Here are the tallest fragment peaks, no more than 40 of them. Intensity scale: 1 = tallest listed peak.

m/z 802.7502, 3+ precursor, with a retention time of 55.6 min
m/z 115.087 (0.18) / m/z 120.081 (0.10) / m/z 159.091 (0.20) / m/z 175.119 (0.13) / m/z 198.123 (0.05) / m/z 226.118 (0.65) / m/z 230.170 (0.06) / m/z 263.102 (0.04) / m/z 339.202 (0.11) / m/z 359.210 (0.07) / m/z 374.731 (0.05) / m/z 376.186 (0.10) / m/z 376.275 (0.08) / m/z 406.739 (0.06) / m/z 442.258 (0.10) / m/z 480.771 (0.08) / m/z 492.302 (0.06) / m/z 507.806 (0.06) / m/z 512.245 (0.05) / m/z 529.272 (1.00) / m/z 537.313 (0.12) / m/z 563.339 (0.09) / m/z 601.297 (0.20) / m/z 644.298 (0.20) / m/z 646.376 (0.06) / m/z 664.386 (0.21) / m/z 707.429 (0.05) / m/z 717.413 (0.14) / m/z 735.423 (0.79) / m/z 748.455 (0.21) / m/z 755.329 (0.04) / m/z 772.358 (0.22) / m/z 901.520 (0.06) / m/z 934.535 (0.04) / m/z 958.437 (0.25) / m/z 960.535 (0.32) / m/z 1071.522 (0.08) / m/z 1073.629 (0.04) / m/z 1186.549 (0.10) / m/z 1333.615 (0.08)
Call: (tmt)-YVATAPQIFDLWQDPQER (0.99)
Mods: a TMT 6/10/11-plex tag on the N-terminus; Chemical formula: C108[13C]4H165N26[15N]O32; Calculated mass: 2405.2219 Da; Error: +2.9 ppm; Intensity explained: 82%; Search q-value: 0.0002; Precursor neutral mass: 2405.229 Da; Order not fixed by the main ion series: Y1-V2, P6-Q7, P15-E17
Matched peaks: 120.081 F immonium; 159.091 W immonium; 175.119 y1+; 198.123 int PQ-CO; 226.118 int PQ; 230.170 intact tag; 263.102 int FD; 339.202 int PQI; 376.186 int IFD; 492.302 b2+; 512.245 y4-NH3+; 529.272 y4+; 563.339 b3+; 601.297 int PQIFD; 644.298 y5+; 646.376 b4-H2O+; 664.386 b4+; 707.429 a5+; 717.413 b5-H2O+; 735.423 b5+; 755.329 y6-NH3+; 772.358 y6+; 958.437 y7+; 960.535 b7+; 1071.522 y8+; 1186.549 y9+; 1333.615 y10+

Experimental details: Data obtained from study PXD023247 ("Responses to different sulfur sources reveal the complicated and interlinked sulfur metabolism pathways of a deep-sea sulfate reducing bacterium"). Origin (species): Oceanidesulfovibrio marinus. Peptides were produced with trypsin as the protease. The instrument in this experiment was Q Exactive Plus; ions were fragmented by HCD.